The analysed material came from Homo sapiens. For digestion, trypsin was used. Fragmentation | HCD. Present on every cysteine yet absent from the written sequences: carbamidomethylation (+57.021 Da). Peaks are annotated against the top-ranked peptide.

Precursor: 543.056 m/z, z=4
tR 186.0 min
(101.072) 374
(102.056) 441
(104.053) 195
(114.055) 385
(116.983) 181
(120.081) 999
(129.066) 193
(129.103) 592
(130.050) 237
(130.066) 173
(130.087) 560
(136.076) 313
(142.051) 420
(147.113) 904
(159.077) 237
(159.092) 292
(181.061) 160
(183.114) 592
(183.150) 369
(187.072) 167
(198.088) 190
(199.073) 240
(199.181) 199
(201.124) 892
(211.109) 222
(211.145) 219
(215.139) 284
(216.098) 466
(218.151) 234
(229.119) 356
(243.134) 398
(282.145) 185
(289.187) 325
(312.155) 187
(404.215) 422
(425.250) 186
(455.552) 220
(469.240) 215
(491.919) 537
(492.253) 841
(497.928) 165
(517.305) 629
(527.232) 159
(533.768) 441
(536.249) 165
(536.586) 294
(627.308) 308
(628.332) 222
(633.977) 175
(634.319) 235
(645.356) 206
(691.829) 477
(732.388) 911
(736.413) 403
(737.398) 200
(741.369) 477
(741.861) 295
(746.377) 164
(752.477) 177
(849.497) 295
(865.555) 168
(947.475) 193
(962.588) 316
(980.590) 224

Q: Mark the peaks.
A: y1+ at 147.113 | y2+ at 218.151 | y3+ at 289.187 | y4+ at 404.215 | y5+ at 517.305 | y6+ at 645.356 | y7+ at 732.388 | y9+ at 947.475 | b2+ at 229.119 | b9+ at 980.590 | y1-H2O+ at 129.103 | y1-NH3+ at 130.087 | y6-NH3+ at 628.332 | b2-H2O+ at 211.109 | b3-H2O+ at 282.145 | b7-H2O+ at 736.413 | b7-NH3+ at 737.398 | b8-H2O+ at 849.497 | b8-H2O++ at 425.250 | b9-H2O+ at 962.588 | a1+ at 102.056 | a2+ at 201.124 | imm(Q) at 101.072

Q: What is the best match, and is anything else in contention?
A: EVAGLRQLLLESQSQLDAAK (firm)